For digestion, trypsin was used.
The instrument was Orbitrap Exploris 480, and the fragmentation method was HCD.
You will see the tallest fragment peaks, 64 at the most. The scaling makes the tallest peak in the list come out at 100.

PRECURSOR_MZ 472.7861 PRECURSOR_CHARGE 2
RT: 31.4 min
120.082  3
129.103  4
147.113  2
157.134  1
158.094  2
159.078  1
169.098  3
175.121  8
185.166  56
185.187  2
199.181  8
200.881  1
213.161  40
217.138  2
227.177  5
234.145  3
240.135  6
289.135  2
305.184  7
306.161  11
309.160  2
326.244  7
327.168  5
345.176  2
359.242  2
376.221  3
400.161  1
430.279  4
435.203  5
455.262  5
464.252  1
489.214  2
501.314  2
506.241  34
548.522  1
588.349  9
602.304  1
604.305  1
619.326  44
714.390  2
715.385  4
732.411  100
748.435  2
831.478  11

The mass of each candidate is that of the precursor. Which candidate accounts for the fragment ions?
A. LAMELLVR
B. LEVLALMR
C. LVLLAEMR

Choose C, LVLLAEMR. Count of matched b and y ions: 2 for A, 3 for B and 9 for C.

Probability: 0.99
Fragment annotation: 158.094 (y1-NH3), 175.121 (y1), 185.166 (a2), 199.181 (internal-LL-CO), 213.161 (b2), 227.177 (internal-LL), 289.135 (y2-NH3), 306.161 (y2), 326.244 (b3), 435.203 (y3), 489.214 (y4-NH3), 506.241 (y4), 602.304 (y5-NH3), 619.326 (y5), 715.385 (y6-NH3), 732.411 (y6), 831.478 (y7)